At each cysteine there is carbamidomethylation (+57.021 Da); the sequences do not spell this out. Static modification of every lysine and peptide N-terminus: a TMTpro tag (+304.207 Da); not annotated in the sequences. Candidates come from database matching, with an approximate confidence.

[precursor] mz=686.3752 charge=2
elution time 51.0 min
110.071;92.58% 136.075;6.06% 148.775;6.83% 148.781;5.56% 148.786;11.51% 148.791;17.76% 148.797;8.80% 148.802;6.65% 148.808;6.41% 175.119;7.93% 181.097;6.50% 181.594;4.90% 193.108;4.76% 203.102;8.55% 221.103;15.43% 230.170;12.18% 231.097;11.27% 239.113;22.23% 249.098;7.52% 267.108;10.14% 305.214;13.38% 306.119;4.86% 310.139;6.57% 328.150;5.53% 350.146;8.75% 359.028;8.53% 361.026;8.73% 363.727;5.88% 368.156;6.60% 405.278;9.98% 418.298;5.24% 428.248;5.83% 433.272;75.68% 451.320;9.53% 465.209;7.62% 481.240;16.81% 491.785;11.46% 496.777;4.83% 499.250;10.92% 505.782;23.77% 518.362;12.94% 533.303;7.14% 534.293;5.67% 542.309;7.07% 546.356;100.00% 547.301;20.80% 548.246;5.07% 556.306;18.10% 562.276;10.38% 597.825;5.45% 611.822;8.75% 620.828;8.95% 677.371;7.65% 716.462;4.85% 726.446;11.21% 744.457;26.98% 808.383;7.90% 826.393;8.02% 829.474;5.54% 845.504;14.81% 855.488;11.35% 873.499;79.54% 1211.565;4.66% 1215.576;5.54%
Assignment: QLPTEHTEL (prob. 99%)
Mods: only the fixed ones
Chemical formula: C54[13C]7H99N13[15N]2O20
Calculated monoisotopic mass: 1370.7366 Da
Error: -0.6 ppm
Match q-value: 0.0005
Source protein: Carboxylesterase 1E (Ces1e, Q64176)
Location: 554-562
Taxon: Mus musculus
Marked peaks:
y4+: 499.250
y7+: 826.393
b1+: 433.272
b2+: 546.356
b4+: 744.457
b5+: 873.499
b6++: 505.782
b7++: 556.306
b8++: 620.828
y4-H2O+: 481.240
y7-H2O+: 808.383
b4-H2O+: 726.446
b5-H2O+: 855.488
b6-H2O++: 496.777
b7-H2O++: 547.301
b8-H2O++: 611.822
a1+: 405.278
a2+: 518.362
a4+: 716.462
a5+: 845.504
precursor-H2O++: 677.371
int TE-CO: 203.102
int HT-H2O: 221.103
int TE: 231.097
int HT: 239.113
int EH-H2O: 249.098
int EH: 267.108
int PTE-H2O: 310.139
int PTE: 328.150
int TEH-H2O: 350.146
int TEH: 368.156
int PTEH: 465.209
imm. H: 110.071
whole tag: 305.214

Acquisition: Taxon: Mus musculus. Sample details: material: liver; mixed channels: liver from 8 mouse strains (129S1/SvImJ, A/J, C57BL/6J, CAST/EiJ, NOD/ShiLtJ, NZO/HlLtJ, PWK/PhJ, WSB/EiJ). The proteins were cleaved with trypsin. MS2 spectra: HCD, acquired on Orbitrap Eclipse.